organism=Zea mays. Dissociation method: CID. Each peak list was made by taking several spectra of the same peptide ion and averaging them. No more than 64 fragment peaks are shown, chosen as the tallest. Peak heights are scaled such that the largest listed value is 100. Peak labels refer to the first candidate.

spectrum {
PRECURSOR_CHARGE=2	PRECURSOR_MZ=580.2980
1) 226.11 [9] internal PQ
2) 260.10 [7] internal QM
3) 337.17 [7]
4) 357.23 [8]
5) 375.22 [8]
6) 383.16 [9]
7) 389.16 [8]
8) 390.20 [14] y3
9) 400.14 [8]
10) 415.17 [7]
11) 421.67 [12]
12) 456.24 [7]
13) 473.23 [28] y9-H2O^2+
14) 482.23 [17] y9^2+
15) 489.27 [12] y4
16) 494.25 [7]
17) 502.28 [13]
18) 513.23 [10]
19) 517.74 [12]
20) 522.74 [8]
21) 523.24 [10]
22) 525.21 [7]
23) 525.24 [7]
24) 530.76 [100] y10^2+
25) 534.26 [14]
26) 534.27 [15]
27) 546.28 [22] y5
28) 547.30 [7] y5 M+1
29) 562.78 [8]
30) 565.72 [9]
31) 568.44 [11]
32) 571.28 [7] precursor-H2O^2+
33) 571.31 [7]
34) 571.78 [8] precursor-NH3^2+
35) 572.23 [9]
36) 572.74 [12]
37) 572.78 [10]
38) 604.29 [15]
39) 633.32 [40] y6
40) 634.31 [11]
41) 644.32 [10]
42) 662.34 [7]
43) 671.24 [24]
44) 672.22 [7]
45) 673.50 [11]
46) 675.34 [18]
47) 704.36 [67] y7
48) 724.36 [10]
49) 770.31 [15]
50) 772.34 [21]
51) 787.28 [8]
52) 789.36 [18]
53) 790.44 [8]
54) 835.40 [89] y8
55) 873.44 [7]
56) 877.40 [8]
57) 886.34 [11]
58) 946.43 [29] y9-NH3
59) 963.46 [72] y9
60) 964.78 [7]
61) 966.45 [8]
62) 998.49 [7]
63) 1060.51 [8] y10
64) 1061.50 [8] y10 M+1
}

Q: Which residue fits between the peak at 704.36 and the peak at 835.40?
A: Here the gap is 131.04, a match for methionine (M) with its residue mass of 131.04.

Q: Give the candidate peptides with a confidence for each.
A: VPQMASGVSQR
Chance of being right: 99%

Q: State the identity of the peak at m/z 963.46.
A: The peak at m/z 963.46 is assigned to y9, which represents the last 9 residues (QMASGVSQR), charge 1+.

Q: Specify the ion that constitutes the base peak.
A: m/z 530.76 is due to y10^2+, that is, the last 10 residues (PQMASGVSQR), charge 2+.

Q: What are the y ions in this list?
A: y3, y4, y5, y6, y7, y8, y9 and y10.